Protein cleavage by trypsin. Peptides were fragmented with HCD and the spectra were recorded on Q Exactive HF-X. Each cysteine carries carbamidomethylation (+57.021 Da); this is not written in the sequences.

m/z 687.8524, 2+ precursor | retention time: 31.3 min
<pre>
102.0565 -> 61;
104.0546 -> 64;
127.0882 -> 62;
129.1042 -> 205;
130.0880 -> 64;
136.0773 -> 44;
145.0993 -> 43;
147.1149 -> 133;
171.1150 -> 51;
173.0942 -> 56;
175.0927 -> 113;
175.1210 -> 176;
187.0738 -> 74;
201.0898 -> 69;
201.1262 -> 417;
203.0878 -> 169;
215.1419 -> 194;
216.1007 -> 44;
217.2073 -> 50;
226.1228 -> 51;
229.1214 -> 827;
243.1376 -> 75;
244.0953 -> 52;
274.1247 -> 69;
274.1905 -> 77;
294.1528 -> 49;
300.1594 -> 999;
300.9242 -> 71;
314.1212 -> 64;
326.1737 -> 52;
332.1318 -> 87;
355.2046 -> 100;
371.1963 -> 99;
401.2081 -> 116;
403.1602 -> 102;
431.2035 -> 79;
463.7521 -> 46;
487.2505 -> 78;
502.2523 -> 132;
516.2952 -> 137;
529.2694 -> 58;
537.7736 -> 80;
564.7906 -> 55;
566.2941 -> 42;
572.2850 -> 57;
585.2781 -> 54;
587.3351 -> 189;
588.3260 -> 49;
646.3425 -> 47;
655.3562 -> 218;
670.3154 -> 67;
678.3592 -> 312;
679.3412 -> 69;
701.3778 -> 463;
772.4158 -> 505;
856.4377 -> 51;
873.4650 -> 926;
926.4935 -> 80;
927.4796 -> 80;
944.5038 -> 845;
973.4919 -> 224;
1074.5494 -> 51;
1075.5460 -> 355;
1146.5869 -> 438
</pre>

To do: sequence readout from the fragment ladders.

Precursor at m/z 687.8524 and 2+, hence neutral mass 1373.690 Da.

y fragments, read from the C-terminus, starting with one water and one proton (19.018):
y1 175.1210: +156.1032 = R
y2 274.1905: +99.0695 = V
y4 516.2952: +242.1047 = tentatively N + Q, order unknown
y5 587.3351: +71.0399 = A
y6 701.3778: +114.0427 = N
y7 772.4158: +71.0380 = A
y8 873.4650: +101.0492 = T
y9 944.5038: +71.0388 = A
y10 1075.5460: +131.0422 = M
y11 1146.5869: +71.0409 = A
Delta mass, final y ion to intact peptide (MH+): 228.11 = tentatively D + L/I, or E + V, or M + P, order unknown

The b ions, taken from the N-terminus, build up from a proton (1.007):
b2 229.1214: +228.1141 = tentatively D + L/I, or E + V, order unknown
b3 300.1594: +71.0380 = A
b4 431.2035: +131.0441 = M

Reading, N- to C-terminus: [228.1141]AMATANA[242.1047]VR (unresolved stretches are given as masses).

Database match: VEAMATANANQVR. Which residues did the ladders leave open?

228.1141: VE, 228.111 by calculation
242.1047: NQ, 242.102 by calculation
Whole peptide: calculated 1373.672 Da, measured 1373.690.

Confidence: 0.99
What each peak is: 300.1594 = b3; 873.4650 = y8; 944.5038 = y9; 229.1214 = b2; 772.4158 = y7; 701.3778 = y6; 1146.5869 = y11; 201.1262 = a2; 1075.5460 = y10; 587.3351 = y5; 175.1210 = y1; 203.0878 = int. AM; 516.2952 = y4; 175.0927 = int. AM-CO; 332.1318 = int. EAM; 926.4935 = y9-H2O; 927.4796 = y9-NH3; 431.2035 = b4; 274.1905 = y2; 201.0898 = int. EA; 274.1247 = int. AMA; 679.3412 = prec-NH3 2+; 104.0546 = imm. M; 314.1212 = int. EAM-H2O; 102.0565 = imm. E; 529.2694 = y10-H2O 2+; 173.0942 = int. AT; 564.7906 = y11-H2O 2+; 585.2781 = b6-H2O; 856.4377 = y8-NH3; 463.7521 = y9-H2O 2+; 145.0993 = int. AT-CO